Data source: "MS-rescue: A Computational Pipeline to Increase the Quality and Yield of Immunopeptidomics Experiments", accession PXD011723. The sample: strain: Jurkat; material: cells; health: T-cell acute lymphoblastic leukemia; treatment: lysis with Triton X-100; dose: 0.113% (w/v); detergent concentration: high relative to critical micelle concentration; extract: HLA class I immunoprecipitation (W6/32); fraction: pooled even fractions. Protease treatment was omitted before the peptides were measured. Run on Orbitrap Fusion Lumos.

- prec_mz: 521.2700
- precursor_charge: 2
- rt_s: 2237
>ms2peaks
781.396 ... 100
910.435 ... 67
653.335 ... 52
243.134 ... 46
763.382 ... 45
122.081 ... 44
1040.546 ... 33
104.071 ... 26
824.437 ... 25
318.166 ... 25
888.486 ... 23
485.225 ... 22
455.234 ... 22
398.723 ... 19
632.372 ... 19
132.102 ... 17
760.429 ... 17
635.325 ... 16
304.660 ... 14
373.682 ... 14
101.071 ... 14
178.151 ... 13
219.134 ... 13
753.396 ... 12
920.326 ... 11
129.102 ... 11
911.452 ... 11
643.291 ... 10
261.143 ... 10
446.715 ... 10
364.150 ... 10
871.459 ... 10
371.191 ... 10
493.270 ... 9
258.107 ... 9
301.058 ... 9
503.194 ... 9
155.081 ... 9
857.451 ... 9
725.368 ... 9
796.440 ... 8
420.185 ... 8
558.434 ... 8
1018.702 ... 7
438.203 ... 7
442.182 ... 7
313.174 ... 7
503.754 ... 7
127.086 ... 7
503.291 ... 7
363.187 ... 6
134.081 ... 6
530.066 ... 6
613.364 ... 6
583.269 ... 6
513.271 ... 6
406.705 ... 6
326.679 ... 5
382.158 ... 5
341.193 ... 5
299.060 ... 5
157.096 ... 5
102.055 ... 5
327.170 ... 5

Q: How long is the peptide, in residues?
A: Peptide length = 9 residues.

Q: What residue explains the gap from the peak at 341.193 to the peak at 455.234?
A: The gap is 114.041, which matches asparagine (N), residue mass 114.043.

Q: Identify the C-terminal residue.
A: L/I (leucine or isoleucine).

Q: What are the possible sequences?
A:
  SPRNPTQEL 99%

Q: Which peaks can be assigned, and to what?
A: 132.102 y1 +L, 261.143 y2 +E, 857.451 y7, 341.193 b3 +SPR, 455.234 b4 +N, 653.335 b6 +PT, 327.170 b6²⁺, 781.396 b7 +Q, 910.435 b8 +E, 243.134 y2-H2O, 371.191 y3-H2O, 438.203 b4-NH3, 635.325 b6-H2O, 318.166 b6-H2O²⁺, 763.382 b7-H2O, 446.715 b8-H2O²⁺, 157.096 a2, 753.396 a7, 258.107 int QE, 101.071 imm Q, 102.055 imm E

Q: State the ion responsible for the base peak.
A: For m/z 781.396, the assignment is b7: the first 7 residues (SPRNPTQ), charge 1+.

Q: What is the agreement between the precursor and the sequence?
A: The calculated value is m/z 521.2698, and the resulting error is +0.4 ppm.

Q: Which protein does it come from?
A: Serine/threonine-protein kinase DCLK3 (DCLK3, Q9C098), residues 206 to 214.